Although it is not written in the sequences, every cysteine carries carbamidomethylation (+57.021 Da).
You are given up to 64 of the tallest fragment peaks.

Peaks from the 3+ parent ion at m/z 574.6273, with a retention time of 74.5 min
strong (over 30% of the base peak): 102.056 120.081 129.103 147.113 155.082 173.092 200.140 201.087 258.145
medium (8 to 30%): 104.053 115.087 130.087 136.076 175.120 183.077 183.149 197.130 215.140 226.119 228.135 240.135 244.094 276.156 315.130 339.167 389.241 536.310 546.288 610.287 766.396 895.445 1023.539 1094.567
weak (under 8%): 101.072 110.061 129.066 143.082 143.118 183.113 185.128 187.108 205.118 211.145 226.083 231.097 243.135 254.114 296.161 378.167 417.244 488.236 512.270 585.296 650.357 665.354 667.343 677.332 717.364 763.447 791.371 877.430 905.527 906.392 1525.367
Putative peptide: EAAENLAKETEFLEK
Chance of being right: 0.99
Mods: none
Formula: C75H120N18O28
Precursor error: +4.7 ppm
Backbone bonds with an ion: 10 of 14
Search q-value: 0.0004
Stretches of unproven order: E1-A2, A3-L6
Explained peaks: {"a1": 102.056, "internal AA-28": 115.087, "imm. F": 120.081, "y1-18": 129.103, "y1-17": 130.087, "internal AA": 143.082, "y1": 147.113, "a2": 173.092, "b2-18": 183.077, "internal LA": 185.128, "internal AK": 200.140, "b2": 201.087, "internal LE-28": 215.140, "internal EN-18": 226.083, "internal NL": 228.135, "internal ET": 231.097, "internal LE": 243.135, "internal EN": 244.094, "b3-18": 254.114, "y2-18": 258.145, "y2": 276.156, "internal AEN": 315.130, "internal TEF": 378.167, "y3": 389.241, "internal KETE": 488.236, "y8^2": 512.270, "y4": 536.310, "b6-18": 610.287, "y5": 665.354, "y12-17^2": 717.364, "y6": 766.396, "y7-18": 877.430, "y7": 895.445, "y8": 1023.539, "y9": 1094.567}

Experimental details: Sample details: organism: Treponema sp. T19; material: cell pellet. The peptides result from digestion with trypsin. Spectrometer: Q Exactive.